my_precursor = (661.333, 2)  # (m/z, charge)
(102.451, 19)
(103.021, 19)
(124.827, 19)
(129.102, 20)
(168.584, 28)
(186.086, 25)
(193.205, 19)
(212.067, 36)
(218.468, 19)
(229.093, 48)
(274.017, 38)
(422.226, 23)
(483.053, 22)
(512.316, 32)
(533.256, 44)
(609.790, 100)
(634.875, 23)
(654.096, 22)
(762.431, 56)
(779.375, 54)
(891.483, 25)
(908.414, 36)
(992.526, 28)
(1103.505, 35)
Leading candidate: NNTTEVIQSTSK 0.90
Modified residues: none
Monoisotopic mass: 1320.6521 Da
Bonds covered: 5 of 11
Neutral mass: 1320.651 Da
Specificity: one end was not made by the enzyme
Assignments: y4+ at 422.23, y7+ at 762.43, y8+ at 891.48, y9+ at 992.53, b2+ at 229.09, y1-H2O+ at 129.10, y5-NH3+ at 533.26, b2-NH3+ at 212.07

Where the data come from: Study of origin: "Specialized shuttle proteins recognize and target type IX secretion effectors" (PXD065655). The sample material stems from Flavobacterium johnsoniae. Experimental condition: strain: CJ1827 (streptomycin-resistant derivative of ATCC 17061); material: cell lysate; medium: Casitone Yeast Extract (CYE); extract: anti-GFP co-immunoprecipitation after DSSO cross-linking. Cleaved with trypsin. Mass spectrometer used: Q Exactive Plus. Note that fragments of known charge are reported as if singly charged.